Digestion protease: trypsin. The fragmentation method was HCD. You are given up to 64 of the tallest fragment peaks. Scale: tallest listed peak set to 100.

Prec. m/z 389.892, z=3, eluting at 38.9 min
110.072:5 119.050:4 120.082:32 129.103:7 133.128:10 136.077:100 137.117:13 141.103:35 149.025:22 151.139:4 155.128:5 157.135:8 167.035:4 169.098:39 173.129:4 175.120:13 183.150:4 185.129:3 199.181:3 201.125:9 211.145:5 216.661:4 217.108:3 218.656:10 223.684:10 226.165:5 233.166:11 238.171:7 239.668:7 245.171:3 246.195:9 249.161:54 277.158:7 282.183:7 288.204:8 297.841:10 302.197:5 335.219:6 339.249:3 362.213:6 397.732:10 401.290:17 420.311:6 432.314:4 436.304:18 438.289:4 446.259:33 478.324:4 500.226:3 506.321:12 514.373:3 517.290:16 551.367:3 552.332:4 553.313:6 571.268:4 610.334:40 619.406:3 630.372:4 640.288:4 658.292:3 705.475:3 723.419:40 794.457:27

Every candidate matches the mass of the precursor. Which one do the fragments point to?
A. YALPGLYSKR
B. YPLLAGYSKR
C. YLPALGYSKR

Answer: C, YLPALGYSKR. Matched b and y ions by option: 5 for A, 6 for B and 9 for C.

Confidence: 99%
Assigned peaks:
136.077: imm Y
249.161: a2
610.334: y5
723.419: y6
169.098: internal PA
141.103: internal PA-CO
446.259: y8++
794.457: y7
175.120: y1
397.732: y7++
297.841: y8+++
157.135: internal AL-CO
282.183: internal LPA
277.158: b2
362.213: y6++
553.313: y4
211.145: internal LP
183.150: internal LP-CO
185.129: internal AL